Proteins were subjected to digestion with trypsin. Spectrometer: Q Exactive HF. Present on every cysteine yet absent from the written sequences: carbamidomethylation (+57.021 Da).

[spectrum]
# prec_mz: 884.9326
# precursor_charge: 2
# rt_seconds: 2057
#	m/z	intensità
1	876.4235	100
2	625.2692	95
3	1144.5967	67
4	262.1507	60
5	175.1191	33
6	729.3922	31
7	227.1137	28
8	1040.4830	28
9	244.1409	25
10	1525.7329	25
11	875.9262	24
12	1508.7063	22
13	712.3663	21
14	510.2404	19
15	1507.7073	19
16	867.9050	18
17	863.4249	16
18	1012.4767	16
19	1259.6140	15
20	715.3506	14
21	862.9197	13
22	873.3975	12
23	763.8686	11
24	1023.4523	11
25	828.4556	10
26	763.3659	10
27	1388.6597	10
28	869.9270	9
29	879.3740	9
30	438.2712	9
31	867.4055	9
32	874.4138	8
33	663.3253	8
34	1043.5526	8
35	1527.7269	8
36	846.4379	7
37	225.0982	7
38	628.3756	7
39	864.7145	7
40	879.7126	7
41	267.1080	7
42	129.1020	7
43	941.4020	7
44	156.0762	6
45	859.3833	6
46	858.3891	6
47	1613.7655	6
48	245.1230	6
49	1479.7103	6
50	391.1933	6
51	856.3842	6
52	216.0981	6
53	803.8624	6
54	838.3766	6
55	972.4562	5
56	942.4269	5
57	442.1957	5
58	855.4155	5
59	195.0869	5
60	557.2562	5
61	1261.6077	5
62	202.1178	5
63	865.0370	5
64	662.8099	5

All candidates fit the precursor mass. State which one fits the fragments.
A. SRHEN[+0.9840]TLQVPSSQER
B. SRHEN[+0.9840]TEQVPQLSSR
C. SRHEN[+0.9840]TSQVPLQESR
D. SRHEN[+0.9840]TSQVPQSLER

(C)
Compare the matched b and y ions: 10 for A, 12 for B, 17 for C and 14 for D.

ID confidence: firm, 99%
Assigned peaks: 175.1191 = y1, 216.0981 = internal SQ, 227.1137 = b2-17, 244.1409 = b2, 245.1230 = y2-17, 262.1507 = y2, 267.1080 = internal HE, 391.1933 = y3, 438.2712 = internal QVPL, 510.2404 = b4, 625.2692 = b5, 712.3663 = y6-17, 729.3922 = y6, 763.3659 = y13^2, 763.8686 = y13^2 isotope, 828.4556 = y7, 875.9262 = precursor-18^2, 876.4235 = precursor-17^2, 941.4020 = b8, 1012.4767 = a9, 1023.4523 = b9-17, 1040.4830 = b9, 1043.5526 = y9, 1144.5967 = y10, 1259.6140 = y11, 1388.6597 = y12, 1479.7103 = a13, 1507.7073 = b13, 1508.7063 = y13-17, 1525.7329 = y13